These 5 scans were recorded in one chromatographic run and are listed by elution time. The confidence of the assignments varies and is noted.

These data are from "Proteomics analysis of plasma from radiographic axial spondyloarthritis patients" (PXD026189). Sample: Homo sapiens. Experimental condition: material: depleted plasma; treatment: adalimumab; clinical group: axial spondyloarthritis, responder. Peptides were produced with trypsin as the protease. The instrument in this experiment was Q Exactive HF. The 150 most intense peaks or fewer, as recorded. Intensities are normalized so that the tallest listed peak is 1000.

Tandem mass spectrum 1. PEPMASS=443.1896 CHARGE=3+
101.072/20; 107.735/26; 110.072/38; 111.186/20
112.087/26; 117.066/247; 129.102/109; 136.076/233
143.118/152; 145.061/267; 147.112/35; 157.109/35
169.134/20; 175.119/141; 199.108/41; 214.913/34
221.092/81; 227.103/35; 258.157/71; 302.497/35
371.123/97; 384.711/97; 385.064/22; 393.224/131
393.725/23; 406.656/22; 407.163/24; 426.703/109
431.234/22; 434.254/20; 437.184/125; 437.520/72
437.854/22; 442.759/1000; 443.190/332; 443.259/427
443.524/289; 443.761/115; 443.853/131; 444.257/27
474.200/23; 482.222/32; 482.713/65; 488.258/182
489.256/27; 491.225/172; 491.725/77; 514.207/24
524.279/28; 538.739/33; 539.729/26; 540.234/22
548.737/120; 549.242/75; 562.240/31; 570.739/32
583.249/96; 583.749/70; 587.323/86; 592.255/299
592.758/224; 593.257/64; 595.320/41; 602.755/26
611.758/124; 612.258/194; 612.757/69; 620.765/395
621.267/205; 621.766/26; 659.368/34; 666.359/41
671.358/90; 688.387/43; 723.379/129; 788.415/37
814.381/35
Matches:
#1 SGSDEVQVGQQR with a calcium ion in place of two protons (+37.947 Da) (unlocalised) [90%]
Ions assigned:
175.119,y1
431.234,y3
488.258,y4
587.323,y5
491.225,y8++
548.737,y9++
592.255,y10++
620.765,y11++
145.061,b2
157.109,y1-H2O
482.222,y8-H2O++
482.713,y8-NH3++
539.729,y9-H2O++
583.249,y10-H2O++
611.758,y11-H2O++
117.066,a2
437.184,p-H2O+++
443.190,p+++
101.072,imm. Q
112.087,imm. R-NH3
437.520,p-H2O+++ iso1
437.854,p-H2O+++ iso2
443.524,p+++ iso1
491.725,y8++ iso1
540.234,y9-H2O++ iso1
549.242,y9++ iso1
583.749,y10-H2O++ iso1
592.758,y10++ iso1
593.257,y10++ iso2
621.267,y11++ iso1
621.766,y11++ iso2

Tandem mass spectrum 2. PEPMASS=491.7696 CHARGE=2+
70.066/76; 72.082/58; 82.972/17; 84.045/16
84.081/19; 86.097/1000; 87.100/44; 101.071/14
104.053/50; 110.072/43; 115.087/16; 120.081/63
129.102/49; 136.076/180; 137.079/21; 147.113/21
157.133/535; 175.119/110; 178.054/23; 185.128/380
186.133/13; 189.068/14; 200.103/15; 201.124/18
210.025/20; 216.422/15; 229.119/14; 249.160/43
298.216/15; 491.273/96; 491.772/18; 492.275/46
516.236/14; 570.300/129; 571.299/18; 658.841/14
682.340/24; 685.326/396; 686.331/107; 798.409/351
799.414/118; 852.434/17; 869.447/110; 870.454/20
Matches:
#1 LALDN[Ammonia-loss]GGLAR [70%]
#2 something else [30%]
Ions assigned:
175.119,y1
570.300,y6
685.326,y7
798.409,y8
869.447,y9
185.128,b2
298.216,b3
157.133,a2
491.772,p++
201.124,int(LD-CO)
229.119,int(LD)
86.097,imm. L/I
87.100,imm. L/I iso1
186.133,b2 iso1
571.299,y6 iso1
686.331,y7 iso1
799.414,y8 iso1
870.454,y9 iso1

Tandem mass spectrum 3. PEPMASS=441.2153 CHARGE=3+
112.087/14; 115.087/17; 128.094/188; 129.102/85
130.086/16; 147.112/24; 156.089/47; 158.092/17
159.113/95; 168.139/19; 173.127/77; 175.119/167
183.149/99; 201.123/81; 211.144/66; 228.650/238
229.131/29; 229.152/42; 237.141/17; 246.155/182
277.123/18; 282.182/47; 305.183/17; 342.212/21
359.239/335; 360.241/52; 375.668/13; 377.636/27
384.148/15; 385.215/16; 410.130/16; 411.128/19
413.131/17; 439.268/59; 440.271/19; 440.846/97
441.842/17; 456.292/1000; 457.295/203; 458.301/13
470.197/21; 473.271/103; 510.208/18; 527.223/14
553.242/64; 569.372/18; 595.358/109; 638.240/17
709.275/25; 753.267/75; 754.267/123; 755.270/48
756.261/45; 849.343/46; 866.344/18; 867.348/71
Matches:
#1 DLKVEDIPLAR with an iron(III) ion in place of three protons (+52.911 Da); the site is not settled [90%]
Ions assigned:
175.119,y1
246.155,y2
359.239,y3
456.292,y4
228.650,y4++
569.372,y5
638.240,b5
753.267,b6
866.344,b7
158.092,y1-NH3
229.131,y2-NH3
342.212,y3-NH3
439.268,y4-NH3
201.123,a2
183.149,int(IP-CO)
211.144,int(IP)
282.182,int(PLA)
112.087,imm. R-NH3
229.152,y4++ iso1
360.241,y3 iso1
440.271,y4-NH3 iso1
457.295,y4 iso1
458.301,y4 iso2

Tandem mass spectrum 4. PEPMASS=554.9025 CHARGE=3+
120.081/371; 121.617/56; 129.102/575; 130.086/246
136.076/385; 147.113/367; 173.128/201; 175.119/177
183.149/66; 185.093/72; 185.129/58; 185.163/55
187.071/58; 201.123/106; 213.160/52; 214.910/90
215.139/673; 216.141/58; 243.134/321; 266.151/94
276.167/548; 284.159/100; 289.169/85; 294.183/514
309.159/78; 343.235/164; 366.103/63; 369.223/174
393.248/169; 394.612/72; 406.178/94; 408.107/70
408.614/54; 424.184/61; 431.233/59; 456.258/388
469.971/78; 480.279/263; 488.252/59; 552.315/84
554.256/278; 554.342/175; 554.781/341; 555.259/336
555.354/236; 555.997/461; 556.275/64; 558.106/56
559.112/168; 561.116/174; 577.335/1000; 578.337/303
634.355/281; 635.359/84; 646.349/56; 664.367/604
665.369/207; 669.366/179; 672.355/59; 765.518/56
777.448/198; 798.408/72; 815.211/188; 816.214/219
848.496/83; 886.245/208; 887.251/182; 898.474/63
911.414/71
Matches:
#1 LEDM[Oxidation]EQALSPSVFK plus an iron(III) ion in place of three protons (+52.911 Da), site not determined [90%]
Ions assigned:
147.113,y1
294.183,y2
393.248,y3
480.279,y4
577.335,y5
289.169,y5++
664.367,y6
777.448,y7
848.496,y8
243.134,b2
558.106,b4
815.211,b6
886.245,b7
129.102,y1-H2O
130.086,y1-NH3
646.349,y6-H2O
215.139,a2
173.128,int(LS-CO)
185.093,int(SP)
185.129,int(AL)
201.123,int(LS)
266.151,int(PSV-H2O)
284.159,int(PSV)
120.081,imm. F
216.141,a2 iso1
578.337,y5 iso1
665.369,y6 iso1
887.251,b7 iso1

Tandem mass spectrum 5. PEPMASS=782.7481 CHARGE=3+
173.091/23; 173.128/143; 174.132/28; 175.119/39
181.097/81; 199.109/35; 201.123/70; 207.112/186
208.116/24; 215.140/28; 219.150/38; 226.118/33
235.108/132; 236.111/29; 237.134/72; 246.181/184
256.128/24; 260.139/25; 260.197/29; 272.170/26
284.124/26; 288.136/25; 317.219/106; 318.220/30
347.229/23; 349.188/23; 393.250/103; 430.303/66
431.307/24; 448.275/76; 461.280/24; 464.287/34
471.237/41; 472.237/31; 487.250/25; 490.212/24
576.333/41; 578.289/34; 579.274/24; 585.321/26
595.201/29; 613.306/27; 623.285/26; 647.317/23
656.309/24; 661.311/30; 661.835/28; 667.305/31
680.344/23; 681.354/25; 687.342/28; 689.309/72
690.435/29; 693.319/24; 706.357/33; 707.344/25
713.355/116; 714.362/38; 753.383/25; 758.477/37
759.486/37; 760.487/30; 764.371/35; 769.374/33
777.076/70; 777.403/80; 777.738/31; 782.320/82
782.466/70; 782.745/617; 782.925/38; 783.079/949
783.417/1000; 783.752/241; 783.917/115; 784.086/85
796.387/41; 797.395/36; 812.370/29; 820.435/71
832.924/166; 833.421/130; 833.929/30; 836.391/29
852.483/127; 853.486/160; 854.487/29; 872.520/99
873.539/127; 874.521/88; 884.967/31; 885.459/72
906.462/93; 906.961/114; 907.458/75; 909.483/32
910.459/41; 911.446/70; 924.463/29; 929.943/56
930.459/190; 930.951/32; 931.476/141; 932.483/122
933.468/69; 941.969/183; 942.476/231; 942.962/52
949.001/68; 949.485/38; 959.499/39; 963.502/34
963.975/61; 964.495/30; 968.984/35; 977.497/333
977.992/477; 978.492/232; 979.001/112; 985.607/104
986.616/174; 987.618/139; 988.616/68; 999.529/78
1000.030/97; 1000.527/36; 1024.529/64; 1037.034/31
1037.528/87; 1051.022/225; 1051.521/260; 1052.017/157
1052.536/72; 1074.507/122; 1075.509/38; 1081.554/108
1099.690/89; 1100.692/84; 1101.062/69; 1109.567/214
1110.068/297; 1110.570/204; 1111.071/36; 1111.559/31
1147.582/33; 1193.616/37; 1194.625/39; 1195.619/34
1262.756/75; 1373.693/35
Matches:
#1 KGYTQQ[Deamidated]LAFRQPSSAFAAFVK [55%]
#2 KGYTQ[Deamidated]QLAFRQPSSAFAAFVK [20%]
#3 KGYTQQLAFRQ[Deamidated]PSSAFAAFVK [15%]
The doubt is over which residue is modified.
Ions assigned (top candidate):
246.181,y2
393.250,y3
464.287,y4
1024.529,y10
884.967,y16++
949.001,y17++
999.529,y18++
1109.567,y20++
349.188,b3
578.289,b5
707.344,b6
820.435,b7
1194.625,b10
661.835,b11++
832.924,b15++
906.462,b16++
941.969,b17++
977.497,b18++
1051.022,b19++
909.483,y9-H2O
910.459,y9-NH3
1101.062,y20-NH3++
933.468,b17-NH3++
968.984,b18-NH3++
777.076,p-NH3+++
782.745,p+++
472.237,int(TQQ[Deamidated]L)
777.403,p-NH3+++ iso1
777.738,p-NH3+++ iso2
783.079,p+++ iso1
783.417,p+++ iso2
783.752,p+++ iso3
833.421,b15++ iso1
833.929,b15++ iso2
906.961,b16++ iso1
907.458,b16++ iso2
942.476,b17++ iso1
977.992,b18++ iso1
978.492,b18++ iso2
979.001,b18++ iso3
1000.030,y18++ iso1
1000.527,y18++ iso2
1051.521,b19++ iso1
1052.017,b19++ iso2
1110.068,y20++ iso1
1110.570,y20++ iso2
1111.071,y20++ iso3
1195.619,b10 iso1